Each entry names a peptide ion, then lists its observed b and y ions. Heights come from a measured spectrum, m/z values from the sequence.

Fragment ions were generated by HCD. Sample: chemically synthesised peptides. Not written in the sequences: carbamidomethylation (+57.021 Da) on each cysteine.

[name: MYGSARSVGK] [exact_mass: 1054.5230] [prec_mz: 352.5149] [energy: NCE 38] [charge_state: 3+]
147.113=400 y1
204.134=462 y2
303.203=97 y3
381.217=111 y8++
390.235=110 y4
546.336=83 y5
617.373=184 y6
704.405=288 y7
761.426=999 y8
$$$$

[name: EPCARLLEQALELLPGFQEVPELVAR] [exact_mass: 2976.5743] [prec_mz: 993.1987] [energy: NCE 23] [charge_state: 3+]
175.119=42 y1
246.156=66 y2
345.224=45 y3
458.309=21 y4
485.245=17 b8++
584.793=24 b10++
594.325=17 y10++
641.335=543 b11++
671.362=999 y12++
684.404=475 y6
705.856=78 b12++
727.904=232 y13++
762.398=709 b13++
783.472=89 y7
818.940=210 b14++
840.440=40 b7
848.967=35 y15++
867.466=26 b15++
912.515=187 y8
969.511=68 b17++
1033.541=32 b18++
1040.573=145 y9
1147.596=54 b20++
1187.642=41 y10
1244.663=95 y11
1281.662=81 b11
1341.716=807 y12
1454.800=62 y13
1523.789=91 b13
1636.873=216 b14
$$$$

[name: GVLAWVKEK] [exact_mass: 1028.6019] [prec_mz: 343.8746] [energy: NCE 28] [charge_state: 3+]
147.113=114 y1
157.097=353 b2
270.181=13 b3
276.155=303 y2
345.203=367 y5++
380.721=341 y6++
404.250=675 y3
437.263=173 y7++
503.319=851 y4
689.398=999 y5
760.435=664 y6
$$$$

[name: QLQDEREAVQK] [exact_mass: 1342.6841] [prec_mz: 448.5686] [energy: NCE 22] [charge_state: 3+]
147.113=59 y1
242.150=80 b2
275.171=14 y2
365.714=109 y6++
374.240=39 y3
430.235=999 y7++
445.277=32 y4
485.235=66 b4
485.733=8 b8++
487.749=832 y8++
535.267=10 b9++
551.778=647 y9++
574.320=13 y5
599.297=34 b10++
608.320=120 y10++
$$$$

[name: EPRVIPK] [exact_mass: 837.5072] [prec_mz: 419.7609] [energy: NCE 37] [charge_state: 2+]
147.113=456 y1
241.640=174 b4++
244.166=999 y2
298.182=73 b5++
346.708=19 b6++
357.250=13 y3
482.272=490 b4
595.356=439 b5
$$$$

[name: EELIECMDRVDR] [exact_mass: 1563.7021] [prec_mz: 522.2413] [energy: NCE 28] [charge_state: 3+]
175.119=45 y1
259.092=58 b2
273.161=24 y4++
290.146=3 y2
330.675=13 y5++
372.177=17 b3
389.214=4 y3
396.195=22 y6++
476.210=209 y7++
540.732=999 y8++
545.315=21 y4
588.755=5 b9++
597.274=545 y9++
653.816=385 y10++
718.337=27 y11++
$$$$

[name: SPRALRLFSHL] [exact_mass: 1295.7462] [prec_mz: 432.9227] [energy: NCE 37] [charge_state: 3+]
132.102=394 y1
185.092=35 b2
269.161=160 y2
341.211=428 b6++
356.193=64 y3
397.753=155 b7++
412.230=42 b4
471.288=393 b8++
478.787=25 y8++
503.261=47 y4
514.804=999 b9++
525.314=70 b5
583.333=234 b10++
794.500=17 b7
941.568=37 b8
1028.600=105 b9
$$$$

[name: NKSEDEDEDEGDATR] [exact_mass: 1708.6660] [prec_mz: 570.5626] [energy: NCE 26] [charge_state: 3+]
243.145=169 b2
276.167=201 y2
347.204=270 y3
409.662=180 b7++
462.231=200 y4
519.252=999 y5
648.295=321 y6
763.322=580 y7
818.316=239 b7
1062.386=172 b9
$$$$

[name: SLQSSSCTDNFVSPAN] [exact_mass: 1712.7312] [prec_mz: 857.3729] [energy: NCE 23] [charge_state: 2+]
133.061=40 y1
204.098=63 y2
301.151=999 y3
329.182=40 b3
388.183=727 y4
487.251=30 y5
634.320=46 y6
1080.426=24 b10
1124.468=35 y10
1211.500=39 y11
1227.495=107 b11
1326.563=168 b12
1413.595=181 b13
$$$$